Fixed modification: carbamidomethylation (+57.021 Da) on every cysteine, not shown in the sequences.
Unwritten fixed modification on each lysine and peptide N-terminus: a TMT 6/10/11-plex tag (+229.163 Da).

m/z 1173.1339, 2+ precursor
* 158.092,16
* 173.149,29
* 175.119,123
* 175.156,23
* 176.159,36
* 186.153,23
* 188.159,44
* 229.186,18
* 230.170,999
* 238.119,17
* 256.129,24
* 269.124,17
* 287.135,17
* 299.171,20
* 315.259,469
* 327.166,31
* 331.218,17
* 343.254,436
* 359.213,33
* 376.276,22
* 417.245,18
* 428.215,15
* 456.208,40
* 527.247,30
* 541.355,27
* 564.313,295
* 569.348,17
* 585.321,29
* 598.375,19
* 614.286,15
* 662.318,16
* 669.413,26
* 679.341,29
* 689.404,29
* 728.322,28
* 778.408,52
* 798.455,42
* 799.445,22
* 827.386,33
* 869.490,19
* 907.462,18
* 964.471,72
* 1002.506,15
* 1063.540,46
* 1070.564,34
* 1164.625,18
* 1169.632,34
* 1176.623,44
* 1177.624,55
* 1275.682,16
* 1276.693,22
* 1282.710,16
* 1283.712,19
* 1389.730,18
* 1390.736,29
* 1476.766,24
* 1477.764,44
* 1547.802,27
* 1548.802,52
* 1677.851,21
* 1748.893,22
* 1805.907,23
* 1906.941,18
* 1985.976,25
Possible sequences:
  IPTGAEASNVLVGEVDFLER (99%)
Modified residues: only the fixed ones
Calculated monoisotopic mass: 2344.2477 Da
Share of listed intensity explained: 83%
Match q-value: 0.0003
Stretches of unproven order: P2-T3, G13-E14, L18-E19
Annotated peaks:
* 230.17 = whole tag
* 315.26 = a1
* 343.25 = b1
* 564.31 = y4
* 175.12 = y1
* 964.47 = y8
* 1177.62 = y10 M+1
* 778.41 = y6
* 1063.54 = y9
* 1176.62 = y10
* 798.46 = b6
* 456.21 = internal PTGAE
* 1070.56 = b9
* 1169.63 = b10
* 327.17 = internal PTGA
* 527.25 = internal PTGAEA
* 1390.74 = y12 M+1
* 679.34 = y5
* 1547.80 = y14
* 541.36 = b3
* 669.41 = b5
* 1985.98 = y19-NH3
* 1476.77 = y13
* 256.13 = internal PTG
* 1276.69 = y11 M+1
* 869.49 = b7
* 598.38 = b4
* 1283.71 = b11 M+1
* 1389.73 = y12
* 1164.63 = precursor-NH3^2
* 417.25 = y3
* 287.14 = y2-NH3
* 238.12 = internal PTG-H2O
* 1275.68 = y11
* 1282.71 = b11
* 158.09 = y1-NH3
* 662.32 = y5-NH3

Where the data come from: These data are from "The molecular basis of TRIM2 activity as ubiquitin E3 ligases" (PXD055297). The study covers Homo sapiens and Mus musculus. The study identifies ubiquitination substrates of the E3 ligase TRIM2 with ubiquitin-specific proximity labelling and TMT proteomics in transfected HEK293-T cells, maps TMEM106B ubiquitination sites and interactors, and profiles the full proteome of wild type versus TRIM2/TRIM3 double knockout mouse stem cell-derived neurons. Experimental condition: method: TMT isobaric labelling, high pH reversed-phase fractionation, nanoLC-MS/MS DDA; fraction: fraction 11. The digesting enzyme was trypsin. The technique used to fragment the peptides was HCD.